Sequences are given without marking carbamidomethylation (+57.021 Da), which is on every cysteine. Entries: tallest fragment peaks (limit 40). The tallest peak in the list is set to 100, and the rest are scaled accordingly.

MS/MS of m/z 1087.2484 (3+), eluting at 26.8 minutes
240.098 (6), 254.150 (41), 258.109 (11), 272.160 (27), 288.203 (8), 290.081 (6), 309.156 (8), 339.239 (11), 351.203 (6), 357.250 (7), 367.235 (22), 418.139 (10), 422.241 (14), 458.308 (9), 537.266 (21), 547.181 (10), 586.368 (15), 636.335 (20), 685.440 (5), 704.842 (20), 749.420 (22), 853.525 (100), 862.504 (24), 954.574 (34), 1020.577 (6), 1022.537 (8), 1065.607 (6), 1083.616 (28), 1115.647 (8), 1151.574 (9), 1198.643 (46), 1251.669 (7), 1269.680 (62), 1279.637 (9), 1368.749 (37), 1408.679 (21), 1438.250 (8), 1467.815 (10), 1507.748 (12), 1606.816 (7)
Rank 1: ALSIPPNIDVLLCEQEVVADETPAVQAVLR, probability 0.90
Mods: only the fixed ones
Elemental formula: C143H239N37O47S
Precursor mass error: +2.0 ppm
Matched intensity: 79%
Protein: ATP-binding cassette sub-family F member 1 (ABCF1, Q8NE71)
Location: 353-382
Matched peaks:
288.203,y2
458.308,y4
586.368,y5
685.440,y6
853.525,y8
954.574,y9
1083.616,y10
1198.643,y11
1269.680,y12
1368.749,y13
1467.815,y14
1438.250,y26^2+
272.160,b3
1020.577,b10
1065.607,y10-H2O
1251.669,y12-H2O
254.150,b3-H2O
367.235,b4-H2O
1115.647,b11-H2O
240.098,int EQ-H2O
258.109,int EQ
290.081,int CE
309.156,int PPN
418.139,int CEQ
422.241,int IPPN
537.266,int PPNID
547.181,int CEQE
636.335,int PPNIDV

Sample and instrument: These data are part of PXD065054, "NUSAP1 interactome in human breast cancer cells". Organism of origin: Homo sapiens. Enzymatic digestion was performed using trypsin. Precursors were fragmented using HCD; instrument: Q Exactive HF.